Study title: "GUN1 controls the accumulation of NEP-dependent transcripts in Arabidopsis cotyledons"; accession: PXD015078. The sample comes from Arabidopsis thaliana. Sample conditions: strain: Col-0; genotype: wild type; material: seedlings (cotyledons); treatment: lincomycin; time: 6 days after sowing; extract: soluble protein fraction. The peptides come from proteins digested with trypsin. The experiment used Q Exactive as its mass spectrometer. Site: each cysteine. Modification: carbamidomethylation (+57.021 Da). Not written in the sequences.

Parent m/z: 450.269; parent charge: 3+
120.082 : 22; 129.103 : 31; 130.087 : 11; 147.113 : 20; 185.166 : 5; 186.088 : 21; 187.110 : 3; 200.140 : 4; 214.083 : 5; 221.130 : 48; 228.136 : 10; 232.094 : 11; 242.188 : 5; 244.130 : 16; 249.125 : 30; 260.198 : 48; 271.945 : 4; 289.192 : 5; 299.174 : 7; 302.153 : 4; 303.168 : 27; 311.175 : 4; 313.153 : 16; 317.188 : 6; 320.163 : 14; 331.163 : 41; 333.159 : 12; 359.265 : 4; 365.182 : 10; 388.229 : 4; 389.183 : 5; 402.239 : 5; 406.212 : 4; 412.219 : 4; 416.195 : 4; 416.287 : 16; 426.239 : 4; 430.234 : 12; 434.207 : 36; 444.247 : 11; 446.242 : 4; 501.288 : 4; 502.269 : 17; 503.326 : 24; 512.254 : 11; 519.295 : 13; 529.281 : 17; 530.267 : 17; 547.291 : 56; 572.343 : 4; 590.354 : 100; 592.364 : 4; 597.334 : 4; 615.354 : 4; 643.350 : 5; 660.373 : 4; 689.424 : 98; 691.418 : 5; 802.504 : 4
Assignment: TFANLLVSSGVLK
Confidence: medium
Could also be: TFANLLVSSGVIK [very low]
Leucine and isoleucine cannot be told apart here.
Annotated peaks, taking the likeliest candidate:
- imm(F), 120.082
- y1-18, 129.103
- y1-17, 130.087
- y1, 147.113
- int(AN), 186.088
- int(VS), 187.110
- int(NL-28), 200.140
- int(SSG-18), 214.083
- a2, 221.130
- int(NL), 228.136
- int(SSG), 232.094
- y2-18, 242.188
- int(SGV), 244.130
- b2, 249.125
- y2, 260.198
- int(ANL), 299.174
- b3-18, 302.153
- b3, 320.163
- int(VSSG), 331.163
- int(FAN), 333.159
- y3, 359.265
- a4, 406.212
- b4-18, 416.195
- y4, 416.287
- b4, 434.207
- int(FANL), 446.242
- y5, 503.326
- a5, 519.295
- b5-18, 529.281
- b5-17, 530.267
- b5, 547.291
- y6-18, 572.343
- y6, 590.354
- b6-17, 643.350
- b6, 660.373
- y7, 689.424
- y8, 802.504